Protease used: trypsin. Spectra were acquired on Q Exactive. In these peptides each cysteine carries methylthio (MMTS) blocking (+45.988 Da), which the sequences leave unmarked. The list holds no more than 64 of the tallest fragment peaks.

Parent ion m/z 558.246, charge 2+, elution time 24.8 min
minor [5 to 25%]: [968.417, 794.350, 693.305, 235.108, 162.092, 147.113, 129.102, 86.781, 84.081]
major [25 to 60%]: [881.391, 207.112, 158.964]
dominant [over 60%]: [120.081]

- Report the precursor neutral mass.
  Take the m/z, subtract 1.00728, multiply what remains by 2, and you get 1114.477 Da.

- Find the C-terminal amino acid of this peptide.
  The residue is lysine (K).

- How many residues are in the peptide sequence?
  Residues: 10.

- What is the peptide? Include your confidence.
  FSSTSEDSQK
Posterior probability: 99%
Alternative assignments: none found

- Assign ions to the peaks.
  84.08  immonium K-NH3
120.08  immonium F
129.10  y1-H2O
147.11  y1
207.11  a2
235.11  b2
693.31  y6
794.35  y7
881.39  y8
968.42  y9

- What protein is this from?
  UPF0592 protein YDL073W (YDL073W, Q07454), residues 724 to 733.

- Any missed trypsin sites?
  No.

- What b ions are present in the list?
  b2.